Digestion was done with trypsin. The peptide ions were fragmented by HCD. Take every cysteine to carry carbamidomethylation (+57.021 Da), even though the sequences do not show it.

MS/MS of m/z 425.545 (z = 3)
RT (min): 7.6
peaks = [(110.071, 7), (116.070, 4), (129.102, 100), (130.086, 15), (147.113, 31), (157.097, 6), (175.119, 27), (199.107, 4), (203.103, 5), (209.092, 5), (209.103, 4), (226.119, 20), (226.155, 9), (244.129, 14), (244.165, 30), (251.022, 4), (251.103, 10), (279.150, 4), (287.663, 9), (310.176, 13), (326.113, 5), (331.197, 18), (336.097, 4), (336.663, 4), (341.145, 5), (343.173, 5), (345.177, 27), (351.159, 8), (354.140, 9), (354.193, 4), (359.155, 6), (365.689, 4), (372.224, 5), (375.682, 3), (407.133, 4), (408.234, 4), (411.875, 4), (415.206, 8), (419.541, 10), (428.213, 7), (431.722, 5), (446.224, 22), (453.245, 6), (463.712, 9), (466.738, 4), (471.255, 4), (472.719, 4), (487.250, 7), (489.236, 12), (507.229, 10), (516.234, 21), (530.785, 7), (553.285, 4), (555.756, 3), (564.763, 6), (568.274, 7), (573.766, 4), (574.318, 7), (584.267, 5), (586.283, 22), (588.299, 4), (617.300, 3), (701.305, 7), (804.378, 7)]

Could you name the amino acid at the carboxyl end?
K = lysine.

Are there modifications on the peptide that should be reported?
Yes, list acetylation on the N-terminus.

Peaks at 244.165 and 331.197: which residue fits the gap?
That is a gap of 87.032, so it matches serine (S) (residue mass 87.032).

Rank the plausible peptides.
(+42.01)-GDKKDDKDSPK
Reliability: 99%

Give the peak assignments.
129.102 -> y1-H2O, 130.086 -> y1-NH3, 147.113 -> y1, 157.097 -> y3-H2O(2+), 226.155 -> y2-H2O, 244.129 -> int. DK, 244.165 -> y2, 279.150 -> y5-NH3(2+), 287.663 -> y5(2+), 331.197 -> y3, 336.663 -> y6-NH3(2+), 345.177 -> y6(2+), 351.159 -> b6(2+), 354.193 -> y9(3+), 359.155 -> int. KDD, 372.224 -> int. DKK, 415.206 -> b7(2+), 419.541 -> precursor-H2O(3+), 428.213 -> y4-H2O, 446.224 -> y4, 453.245 -> b4-H2O, 463.712 -> b8-H2O(2+), 466.738 -> y8(2+), 471.255 -> b4, 472.719 -> b8(2+), 487.250 -> int. DKKD, 507.229 -> b9-H2O(2+), 516.234 -> b9(2+), 530.785 -> y9(2+), 555.756 -> b10-H2O(2+), 564.763 -> b10(2+), 568.274 -> b5-H2O, 574.318 -> y5, 586.283 -> b5, 588.299 -> y10(2+), 701.305 -> b6, 804.378 -> y7